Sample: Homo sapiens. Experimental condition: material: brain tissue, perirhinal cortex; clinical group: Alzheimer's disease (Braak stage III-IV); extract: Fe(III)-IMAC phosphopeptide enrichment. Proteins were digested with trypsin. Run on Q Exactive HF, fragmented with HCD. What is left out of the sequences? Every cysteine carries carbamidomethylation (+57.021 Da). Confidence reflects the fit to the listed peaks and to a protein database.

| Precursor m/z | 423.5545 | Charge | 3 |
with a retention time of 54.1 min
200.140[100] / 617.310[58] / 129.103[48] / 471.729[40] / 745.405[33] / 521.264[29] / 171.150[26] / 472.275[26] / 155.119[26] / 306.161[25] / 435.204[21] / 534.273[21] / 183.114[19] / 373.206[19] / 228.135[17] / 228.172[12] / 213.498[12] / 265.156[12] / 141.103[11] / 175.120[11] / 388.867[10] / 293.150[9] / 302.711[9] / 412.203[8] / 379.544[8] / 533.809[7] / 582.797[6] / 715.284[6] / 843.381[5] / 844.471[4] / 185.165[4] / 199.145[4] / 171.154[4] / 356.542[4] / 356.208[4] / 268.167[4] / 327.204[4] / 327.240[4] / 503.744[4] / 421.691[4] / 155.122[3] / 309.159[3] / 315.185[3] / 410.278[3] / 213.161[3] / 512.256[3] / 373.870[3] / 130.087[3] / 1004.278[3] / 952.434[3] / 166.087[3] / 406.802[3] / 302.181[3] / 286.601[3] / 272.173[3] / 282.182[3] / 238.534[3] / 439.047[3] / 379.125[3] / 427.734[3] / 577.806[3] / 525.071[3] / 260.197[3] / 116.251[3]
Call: NIVVKT[Phospho]VEMR
Estimated confidence: 99%
Modifications: phosphorylation on T6
Calculated mass: 1267.6360 Da
Intensity explained: 64%
Backbone bonds with an ion: 9 of 9
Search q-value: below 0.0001
Protein: Glial fibrillary acidic protein (GFAP, P14136)
Position in protein: 407-416
Protein's organism: Homo sapiens
Order not shown by the fragments: none
Explained peaks: y1 +R 175.120 | y2 +M 306.161 | y3 +E 435.204 | y4 +V 534.273 | y5 +T[Phospho] 715.284 | y6 +K 843.381 | y7++ +V 471.729 | y8++ +V 521.264 | y9++ +I 577.806 | b2 +NI 228.135 | b3 +V 327.204 | y5-H3PO4 617.310 | y5-H3PO4++ 309.159 | y6-H3PO4 745.405 | y6-H3PO4++ 373.206 | y7-H3PO4 844.471 | y8-H3PO4++ 472.275 | y8-H2O++ 512.256 | a2 200.140 | internal VV-CO 171.150 | internal IV-CO 185.165 | internal VV 199.145 | internal IV 213.161 | internal VK 228.172 | internal VVK 327.240